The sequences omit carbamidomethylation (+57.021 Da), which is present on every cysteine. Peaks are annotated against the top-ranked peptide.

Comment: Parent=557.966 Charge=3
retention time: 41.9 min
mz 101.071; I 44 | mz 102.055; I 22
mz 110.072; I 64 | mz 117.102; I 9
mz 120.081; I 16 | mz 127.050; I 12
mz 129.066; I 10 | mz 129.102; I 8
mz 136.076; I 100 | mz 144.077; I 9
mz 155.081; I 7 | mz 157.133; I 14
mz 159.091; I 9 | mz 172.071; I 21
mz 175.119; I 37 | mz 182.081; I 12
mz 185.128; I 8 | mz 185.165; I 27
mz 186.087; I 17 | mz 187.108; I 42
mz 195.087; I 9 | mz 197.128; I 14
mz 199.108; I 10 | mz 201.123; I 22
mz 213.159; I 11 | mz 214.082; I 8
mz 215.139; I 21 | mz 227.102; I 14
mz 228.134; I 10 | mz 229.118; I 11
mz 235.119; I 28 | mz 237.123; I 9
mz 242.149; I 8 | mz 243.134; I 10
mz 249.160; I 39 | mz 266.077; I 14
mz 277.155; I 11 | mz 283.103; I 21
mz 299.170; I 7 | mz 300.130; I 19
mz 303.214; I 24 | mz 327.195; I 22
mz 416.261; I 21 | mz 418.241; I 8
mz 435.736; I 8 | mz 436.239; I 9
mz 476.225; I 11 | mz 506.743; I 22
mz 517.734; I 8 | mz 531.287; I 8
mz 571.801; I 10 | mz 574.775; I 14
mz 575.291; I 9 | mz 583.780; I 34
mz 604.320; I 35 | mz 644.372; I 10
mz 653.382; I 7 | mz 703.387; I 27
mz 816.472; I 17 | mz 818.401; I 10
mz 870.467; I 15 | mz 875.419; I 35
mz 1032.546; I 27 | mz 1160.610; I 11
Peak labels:
101.071  Q immonium
102.055  E immonium
129.102  y1-H2O+
144.077  a2+
159.091  W immonium
172.071  b2+
283.103  b3-NH3+
300.130  b3+
303.214  y2+
418.241  y3+
571.801  y9-H2O++
604.320  y4+
703.387  y5+
816.472  y6+
1032.546  y8+
1160.610  y9+
Best hit: NGQIVQSEIVWDRK
Chance of being right: 0.99
Molecular formula: C73H118N22O23 | Intensity explained: 26% | Bond coverage: 9 of 13 | Precursor neutral mass: 1670.876 Da

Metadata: This one is from Synechococcus elongatus PCC 7942 = FACHB-805. The sample: strain: PCC 7942; material: isolated thylakoid membranes; genotype: wild type; medium: BG11; treatment: growth light (40 µmol photons m-2 s-1); time: 14 days. Protein cleavage by trypsin. Spectra were acquired on Q Exactive.